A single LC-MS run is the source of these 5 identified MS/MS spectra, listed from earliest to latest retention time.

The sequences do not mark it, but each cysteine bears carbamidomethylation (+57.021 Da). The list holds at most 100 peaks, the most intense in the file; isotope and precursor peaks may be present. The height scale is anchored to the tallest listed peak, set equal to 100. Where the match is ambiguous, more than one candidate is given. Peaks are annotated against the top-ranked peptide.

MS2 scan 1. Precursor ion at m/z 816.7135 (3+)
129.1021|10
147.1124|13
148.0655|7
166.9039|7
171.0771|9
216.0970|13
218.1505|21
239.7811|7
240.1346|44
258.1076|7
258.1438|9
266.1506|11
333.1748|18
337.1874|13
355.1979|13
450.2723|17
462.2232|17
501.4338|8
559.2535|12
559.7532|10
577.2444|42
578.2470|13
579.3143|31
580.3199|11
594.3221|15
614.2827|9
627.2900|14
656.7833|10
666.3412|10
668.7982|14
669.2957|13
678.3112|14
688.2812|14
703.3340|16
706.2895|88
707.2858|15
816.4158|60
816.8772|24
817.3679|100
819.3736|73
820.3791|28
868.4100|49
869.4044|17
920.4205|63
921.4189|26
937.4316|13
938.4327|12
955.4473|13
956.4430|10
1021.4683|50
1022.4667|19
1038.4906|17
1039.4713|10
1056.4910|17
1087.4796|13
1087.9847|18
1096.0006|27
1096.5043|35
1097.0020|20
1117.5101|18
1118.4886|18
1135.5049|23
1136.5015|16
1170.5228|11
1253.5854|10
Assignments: 147.1124 y1 +K, 218.1505 y2 +A, 333.1748 y3 +D, 462.2232 y4 +E, 577.2444 y5 +D, 706.2895 y6 +E, 819.3736 y7 +I, 920.4205 y8 +T, 1021.4683 y9 +T, 1135.5049 y10 +N, 1096.0006 y21^2, 258.1438 b3 +GSL, 355.1979 b4 +P, 594.3221 b7 +PAA, 129.1021 y1-18, 688.2812 y6-18, 1117.5101 y10-18, 1118.4886 y10-17, 559.2535 y10-18^2, 1087.4796 y21-17^2, 240.1346 b3-18, 337.1874 b4-18, 216.0970 TN internal, 266.1506 PPA internal, 450.2723 PPAAL internal, 579.3143 PPAALE internal, 559.7532 y10-18^2 13C, 578.2470 y5 13C, 580.3199 PPAALE internal 13C, 820.3791 y7 13C, 921.4189 y8 13C, 1022.4667 y9 13C, 1087.9847 y21-17^2 13C, 1096.5043 y21^2 13C, 1097.0020 y21^2 13C2, 1136.5015 y10 13C
Call: GSLPPAALESSDSTNTTIEDEDAK
Match probability: 99%
Not ruled out: -
Mods: none; Error: -0.0 ppm; Intensity explained: 63%; Taxon: Rattus norvegicus; Residues the ladder does not order: G1-L3, P5-A7, L8-T14

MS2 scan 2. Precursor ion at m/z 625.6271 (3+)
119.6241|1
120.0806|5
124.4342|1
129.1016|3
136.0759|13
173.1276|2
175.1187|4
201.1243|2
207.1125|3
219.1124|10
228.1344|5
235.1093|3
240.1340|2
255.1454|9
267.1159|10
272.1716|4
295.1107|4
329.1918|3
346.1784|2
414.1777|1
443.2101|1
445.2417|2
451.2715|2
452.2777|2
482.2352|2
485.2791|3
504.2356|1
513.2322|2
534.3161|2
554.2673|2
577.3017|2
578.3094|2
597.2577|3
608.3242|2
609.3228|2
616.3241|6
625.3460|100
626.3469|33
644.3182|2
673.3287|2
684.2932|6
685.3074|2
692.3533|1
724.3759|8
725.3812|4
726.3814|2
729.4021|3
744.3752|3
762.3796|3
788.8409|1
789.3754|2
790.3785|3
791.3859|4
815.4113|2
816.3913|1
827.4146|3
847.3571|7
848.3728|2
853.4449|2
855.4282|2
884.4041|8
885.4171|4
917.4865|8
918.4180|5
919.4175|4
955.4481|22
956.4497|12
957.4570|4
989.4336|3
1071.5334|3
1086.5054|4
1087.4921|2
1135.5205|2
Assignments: 175.1187 y1 +R, 482.2352 y4 +SYG, 597.2577 y5 +D, 684.2932 y6 +S, 847.3571 y7 +Y, 989.4336 y9 +AA, 235.1093 b2 +YA, 673.3287 b7, 744.3752 b8 +A, 815.4113 b9 +A, 207.1125 a2, 240.1340 PAA internal, 136.0759 imm. Y
Call: YAQPAAAAAAAAYSDSYGR
Match probability: 99%
Not ruled out: -
Mods: none; Error: -0.0 ppm; Intensity explained: 13%; Taxon: Rattus norvegicus; Residues the ladder does not order: Y1-A2, Q3-A7, S16-G18

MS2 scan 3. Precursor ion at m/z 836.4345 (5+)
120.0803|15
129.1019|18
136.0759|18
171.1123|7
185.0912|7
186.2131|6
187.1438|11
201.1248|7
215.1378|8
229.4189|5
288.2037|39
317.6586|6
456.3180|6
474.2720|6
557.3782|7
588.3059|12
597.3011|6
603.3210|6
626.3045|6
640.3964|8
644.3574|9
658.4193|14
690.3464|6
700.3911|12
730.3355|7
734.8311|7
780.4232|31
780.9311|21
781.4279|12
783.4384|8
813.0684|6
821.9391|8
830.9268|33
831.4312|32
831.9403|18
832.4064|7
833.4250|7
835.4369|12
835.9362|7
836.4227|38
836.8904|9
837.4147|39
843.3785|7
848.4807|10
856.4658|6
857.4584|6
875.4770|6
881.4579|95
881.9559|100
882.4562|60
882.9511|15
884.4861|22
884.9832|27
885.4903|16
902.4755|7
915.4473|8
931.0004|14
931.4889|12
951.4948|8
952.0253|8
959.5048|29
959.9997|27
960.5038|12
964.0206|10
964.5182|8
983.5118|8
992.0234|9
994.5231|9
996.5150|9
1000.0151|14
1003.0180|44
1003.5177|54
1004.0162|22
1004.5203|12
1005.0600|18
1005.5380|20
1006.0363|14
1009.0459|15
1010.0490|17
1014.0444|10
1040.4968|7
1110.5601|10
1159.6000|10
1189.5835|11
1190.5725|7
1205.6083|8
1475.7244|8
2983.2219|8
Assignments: 288.2037 y2 +LR, 474.2720 y4 +AD, 588.3059 y5 +N, 983.5118 y9, 700.3911 y12^2 +LRF, 780.4232 y13^2 +C, 830.9268 y14^2 +T, 881.4579 y15^2 +T, 931.0004 y16^2 +V, 959.5048 y17^2 +G, 1003.0180 y18^2 +S, 996.5150 y27^3, 215.1378 b2 +TL, 456.3180 b4 +KL, 658.4193 b6 +TT, 884.4861 b16^2, 1014.0444 b19^2 +SAT, 1159.6000 b22^2 +M(+15.99)SG, 821.9391 y14-18^2, 994.5231 y18-17^2, 640.3964 b6-18, 644.3574 b12-17^2, 875.4770 b16-18^2, 1005.5380 b19-17^2, 187.1438 a2, 201.1248 VT internal, 120.0803 imm. F, 136.0759 imm. Y, 780.9311 y13^2 13C, 781.4279 y13^2 13C2, 831.4312 y14^2 13C, 831.9403 y14^2 13C2, 881.9559 y15^2 13C, 882.4562 y15^2 13C2, 882.9511 y15^2 13C3, 884.9832 b16^2 13C, 885.4903 b16^2 13C2, 959.9997 y17^2 13C, 960.5038 y17^2 13C2, 1003.5177 y18^2 13C, 1004.0162 y18^2 13C2, 1004.5203 y18^2 13C3, 1006.0363 b19-17^2 13C
Call: TLKLTTPTYGDLNHLVSATM(+15.99)SGVTTCLRFPGQLNADLR
Match probability: 90%
Not ruled out: -
Mods: oxidation on M20; Error: +1.5 ppm; Intensity explained: 68%; Residues the ladder does not order: T1-L2, K3-L4, P7-D11, L12-V16, S17-T19, L27-F29, P30-L33, A35-D36, L37-R38

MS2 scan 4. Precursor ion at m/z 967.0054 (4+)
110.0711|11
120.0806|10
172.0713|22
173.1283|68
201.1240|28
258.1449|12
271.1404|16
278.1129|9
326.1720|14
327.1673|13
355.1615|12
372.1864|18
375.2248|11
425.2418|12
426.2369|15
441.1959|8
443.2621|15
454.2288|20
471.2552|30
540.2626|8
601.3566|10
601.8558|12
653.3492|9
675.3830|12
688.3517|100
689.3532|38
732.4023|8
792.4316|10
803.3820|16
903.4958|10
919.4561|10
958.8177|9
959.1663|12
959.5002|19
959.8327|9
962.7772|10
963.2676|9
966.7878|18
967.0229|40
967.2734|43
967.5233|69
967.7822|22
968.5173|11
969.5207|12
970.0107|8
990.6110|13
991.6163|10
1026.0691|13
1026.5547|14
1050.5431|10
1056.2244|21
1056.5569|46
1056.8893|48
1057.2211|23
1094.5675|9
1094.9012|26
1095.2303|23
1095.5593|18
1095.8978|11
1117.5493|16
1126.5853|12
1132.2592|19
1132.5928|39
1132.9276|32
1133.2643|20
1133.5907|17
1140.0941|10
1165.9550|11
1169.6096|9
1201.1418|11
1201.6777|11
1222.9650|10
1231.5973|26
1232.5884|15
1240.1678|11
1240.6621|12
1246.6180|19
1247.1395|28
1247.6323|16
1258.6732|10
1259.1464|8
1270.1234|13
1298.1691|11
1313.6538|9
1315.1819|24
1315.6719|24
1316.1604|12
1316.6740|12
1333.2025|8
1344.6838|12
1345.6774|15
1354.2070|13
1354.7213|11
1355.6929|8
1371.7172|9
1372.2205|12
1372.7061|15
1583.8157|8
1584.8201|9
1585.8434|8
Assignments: 375.2248 y3 +VEK, 688.3517 y6 +PSE, 803.3820 y7 +D, 1117.5493 y10 +SNL, 1231.5973 y11 +N, 1344.6838 y12 +L, 919.4561 y16^2, 1246.6180 y23^2, 1315.1819 y24^2 +H, 1371.7172 y25^2 +I, 1583.8157 y29^2, 1056.2244 y29^3, 1094.5675 y30^3 +D, 1132.2592 y31^3 +I, 201.1240 b2 +SL, 258.1449 b3 +G, 372.1864 b4 +N, 471.2552 b5 +V, 355.1615 b4-17, 454.2288 b5-17, 173.1283 a2, 443.2621 a5, 172.0713 GN internal, 271.1404 GNV internal, 326.1720 IDP internal, 425.2418 VIDP internal, 675.3830 PLDVIH internal, 110.0711 imm. H, 689.3532 y6 13C, 1056.5569 y29^3 13C, 1056.8893 y29^3 13C2, 1057.2211 y29^3 13C3, 1094.9012 y30^3 13C, 1095.2303 y30^3 13C2, 1095.5593 y30^3 13C3, 1132.5928 y31^3 13C, 1132.9276 y31^3 13C2, 1133.2643 y31^3 13C3, 1345.6774 y12 13C, 1372.2205 y25^2 13C
Call: SLGNVIDPLDVIHGVSLQGLHDQLLNSNLDPSEVEK
Match probability: 99%
Not ruled out: -
Mods: none; Error: +0.5 ppm; Intensity explained: 53%; Residues the ladder does not order: S1-L2, P8-V11, G14-L20, H21-L24, S27-L29, P31-E33, V34-K36

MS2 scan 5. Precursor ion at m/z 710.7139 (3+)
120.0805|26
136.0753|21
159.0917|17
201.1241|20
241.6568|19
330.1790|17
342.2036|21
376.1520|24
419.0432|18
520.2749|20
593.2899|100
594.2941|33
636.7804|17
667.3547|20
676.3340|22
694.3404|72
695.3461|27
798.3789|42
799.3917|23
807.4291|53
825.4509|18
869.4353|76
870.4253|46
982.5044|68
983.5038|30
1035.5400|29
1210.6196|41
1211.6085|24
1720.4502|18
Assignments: 593.2899 y5, 694.3404 y6 +T, 807.4291 y7 +L, 1035.5400 y9 +DI, 520.2749 b4, 667.3547 b5 +F, 798.3789 b6 +M, 869.4353 b7 +A, 982.5044 b8 +I, 1210.6196 b10 +ID, 201.1241 y2-17, 676.3340 y6-18, 342.2036 IID internal, 376.1520 PYD internal, 120.0805 imm. F, 136.0753 imm. Y, 594.2941 y5 13C, 695.3461 y6 13C, 983.5038 b8 13C
Call: KEVYFMAIIDILTPYDAK
Match probability: 99%
Not ruled out: -
Mods: none; Error: +3.8 ppm; Intensity explained: 77%; Taxon: Rattus norvegicus; Residues the ladder does not order: K1-Y4, P14-K18

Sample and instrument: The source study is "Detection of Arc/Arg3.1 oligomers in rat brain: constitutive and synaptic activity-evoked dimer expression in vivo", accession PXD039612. Sample origin: Rattus norvegicus. The study asks whether Arc/Arg3.1 forms oligomers in mammalian brain, using in situ crosslinking, Arc immunoprecipitation and SDS-PAGE. Gel bands matching Arc monomer, dimer or oligomer sizes were excised and analysed by LC-MS/MS to confirm Arc in them. Dentate gyrus tissue after LTP induction in rats was compared with contralateral control tissue by immunoblotting. Cleaved with trypsin. MS/MS on Orbitrap Exploris 480, fragmentation by HCD.